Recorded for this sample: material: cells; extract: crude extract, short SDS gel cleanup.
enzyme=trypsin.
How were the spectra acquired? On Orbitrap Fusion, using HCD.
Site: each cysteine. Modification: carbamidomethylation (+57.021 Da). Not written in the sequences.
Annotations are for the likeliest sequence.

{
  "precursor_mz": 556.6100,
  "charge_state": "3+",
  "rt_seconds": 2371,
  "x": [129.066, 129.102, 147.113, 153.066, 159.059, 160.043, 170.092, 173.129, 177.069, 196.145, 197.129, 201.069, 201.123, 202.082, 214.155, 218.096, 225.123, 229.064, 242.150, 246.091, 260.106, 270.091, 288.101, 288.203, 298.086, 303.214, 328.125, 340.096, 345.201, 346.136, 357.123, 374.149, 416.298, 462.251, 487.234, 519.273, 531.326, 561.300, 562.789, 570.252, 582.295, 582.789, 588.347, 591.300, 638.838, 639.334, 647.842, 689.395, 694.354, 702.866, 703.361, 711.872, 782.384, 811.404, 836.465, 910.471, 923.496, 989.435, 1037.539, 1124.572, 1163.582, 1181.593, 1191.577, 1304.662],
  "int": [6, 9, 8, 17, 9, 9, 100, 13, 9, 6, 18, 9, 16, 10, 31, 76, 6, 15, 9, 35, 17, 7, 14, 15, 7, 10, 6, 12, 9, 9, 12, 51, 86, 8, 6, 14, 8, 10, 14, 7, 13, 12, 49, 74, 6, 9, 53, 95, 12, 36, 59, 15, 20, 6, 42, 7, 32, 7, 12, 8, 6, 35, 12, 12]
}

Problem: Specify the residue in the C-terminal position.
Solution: Residue: lysine (K).

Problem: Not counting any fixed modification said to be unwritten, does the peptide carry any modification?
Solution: No.

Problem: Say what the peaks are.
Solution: y1 +K at 147.113; y2 +R at 303.214; y3 +I at 416.298; y4 +D at 531.326; y5 +G at 588.347; y6 +T at 689.395; y6++ at 345.201; y7 +F at 836.465; y8 +S at 923.496; y8++ at 462.251; y9 +N at 1037.539; y9++ at 519.273; y10 +S at 1124.572; y10++ at 562.789; y11 +G at 1181.593; y11++ at 591.300; y12++ +I at 647.842; y13++ +Q at 711.872; b2 +NM at 246.091; b3 +Q at 374.149; b4 +I at 487.234; y1-H2O at 129.102; y11-H2O at 1163.582; y11-H2O++ at 582.295; y11-NH3++ at 582.789; y12-H2O++ at 638.838; y12-NH3++ at 639.334; y13-H2O++ at 702.866; y13-NH3++ at 703.361; b2-NH3 at 229.064; b3-NH3 at 357.123; a2 at 218.096; int(SN) at 202.082; int(QI-CO) at 214.155; int(QI) at 242.150; int(MQ) at 260.106; int(GSNS) at 346.136

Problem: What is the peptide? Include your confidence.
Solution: NMQIGSNSFTGDIRK
P(correct): 99%
Alternative assignments: -

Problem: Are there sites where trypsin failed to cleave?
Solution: 1, namely after R14.